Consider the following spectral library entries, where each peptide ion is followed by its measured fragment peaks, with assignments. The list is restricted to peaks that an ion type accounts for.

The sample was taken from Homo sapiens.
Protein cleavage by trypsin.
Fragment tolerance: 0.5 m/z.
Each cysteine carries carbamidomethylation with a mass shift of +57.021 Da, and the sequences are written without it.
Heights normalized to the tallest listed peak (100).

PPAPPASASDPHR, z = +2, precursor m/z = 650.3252
- 392.4 3 [y3-NH3]
- 409.3 100 [y3]
- 410.3 9 [y3 M+1]
- 469.5 2 [y9^2]
- 517.9 23 [y10^2]
- 641.6 15 [p-H2O^2]
- 891.5 92 [b10]
- 892.4 44 [b10 M+1]
- 937.6 4 [y9]
- 1034.7 12 [y10]
Match confidence: very strong